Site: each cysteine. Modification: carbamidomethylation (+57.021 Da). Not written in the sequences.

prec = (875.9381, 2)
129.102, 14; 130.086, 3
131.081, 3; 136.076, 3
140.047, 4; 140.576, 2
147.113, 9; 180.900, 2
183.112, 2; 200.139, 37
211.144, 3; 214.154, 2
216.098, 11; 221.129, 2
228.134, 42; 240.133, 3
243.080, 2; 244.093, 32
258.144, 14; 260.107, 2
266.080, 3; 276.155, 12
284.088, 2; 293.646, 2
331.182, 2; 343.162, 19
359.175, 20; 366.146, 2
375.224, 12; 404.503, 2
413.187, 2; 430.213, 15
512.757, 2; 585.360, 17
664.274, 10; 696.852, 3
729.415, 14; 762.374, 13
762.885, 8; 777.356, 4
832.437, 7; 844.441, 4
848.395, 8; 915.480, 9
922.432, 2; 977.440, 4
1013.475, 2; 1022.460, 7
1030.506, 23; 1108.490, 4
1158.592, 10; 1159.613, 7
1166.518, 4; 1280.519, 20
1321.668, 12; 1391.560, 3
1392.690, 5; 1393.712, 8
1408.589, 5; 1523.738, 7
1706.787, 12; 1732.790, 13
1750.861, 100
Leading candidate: NIMAYKDADGSPLVEK
Confidence: high, 99%
Modified residues: none | Monoisotopic mass: 1749.8607 Da | Share of listed intensity explained: 71% | Backbone bonds with an ion: 12 of 15 | Precursor neutral mass: 1749.862 Da | Order not shown by the fragments: N1-I2, G10-S11, P12-L13
Matched peaks: [(147.113, "y1"), (276.155, "y2"), (375.224, "y3"), (585.360, "y5"), (729.415, "y7"), (844.441, "y8"), (915.480, "y9"), (1030.506, "y10"), (1158.592, "y11"), (1321.668, "y12"), (1392.690, "y13"), (696.852, "y13^2+"), (1523.738, "y14"), (762.374, "y14^2+"), (228.134, "b2"), (359.175, "b3"), (430.213, "b4"), (1022.460, "b9"), (1166.518, "b11"), (129.102, "y1-18"), (130.086, "y1-17"), (258.144, "y2-18"), (1013.475, "y10-17"), (413.187, "b4-17"), (200.139, "a2"), (331.182, "a3"), (1750.861, "p"), (211.144, "int(PL)"), (244.093, "int(ADG)"), (366.146, "int(MAY)"), (136.076, "imm Y")]

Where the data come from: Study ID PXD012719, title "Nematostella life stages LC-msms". This sample is of Nematostella vectensis origin. The proteins underwent trypsin digestion. Acquisition was done on Q Exactive. Note that fragments of known charge are reported as if singly charged.